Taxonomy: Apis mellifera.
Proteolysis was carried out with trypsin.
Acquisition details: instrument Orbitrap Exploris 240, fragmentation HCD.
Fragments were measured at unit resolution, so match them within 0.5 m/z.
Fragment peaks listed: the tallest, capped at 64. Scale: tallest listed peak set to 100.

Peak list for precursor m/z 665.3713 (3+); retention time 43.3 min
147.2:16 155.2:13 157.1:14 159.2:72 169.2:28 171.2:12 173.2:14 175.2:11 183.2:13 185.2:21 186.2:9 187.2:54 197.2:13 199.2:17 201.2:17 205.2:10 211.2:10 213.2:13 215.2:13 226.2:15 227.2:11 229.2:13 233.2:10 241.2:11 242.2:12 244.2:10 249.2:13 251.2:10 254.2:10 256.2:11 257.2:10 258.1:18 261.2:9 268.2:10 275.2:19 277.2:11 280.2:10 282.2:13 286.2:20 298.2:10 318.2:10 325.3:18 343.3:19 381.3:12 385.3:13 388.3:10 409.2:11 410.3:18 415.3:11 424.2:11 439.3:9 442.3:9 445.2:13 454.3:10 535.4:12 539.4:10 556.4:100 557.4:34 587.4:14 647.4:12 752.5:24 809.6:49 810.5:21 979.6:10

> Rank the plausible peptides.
{"SVVGVEPSIM[+15.9949]GIGPVPAIQK": "confident, 99%"}

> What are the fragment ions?
y1 (147.2), y2 (275.2), y3 (388.3), y5 (556.4), y7 (752.5), y8 (809.6), y10 (979.6), b2 (187.2), b3 (286.2), b4 (343.3), b5 (442.3), y5-NH3 (539.4), b3-H2O (268.2), b4-H2O (325.3), a2 (159.2), a3 or y2-NH3 (258.1), y5 isotope (557.4), y8 isotope (810.5)

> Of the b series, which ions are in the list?
b2, b3, b4 and b5.

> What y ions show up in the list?
y1, y2, y3, y5, y7, y8 and y10.

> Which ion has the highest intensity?
m/z 556.4 = y5; the last 5 residues (PAIQK), charge 1+.

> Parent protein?
3-ketoacyl-CoA thiolase, mitochondrial (408291, A0A7M7R2I6), residues 285 to 304.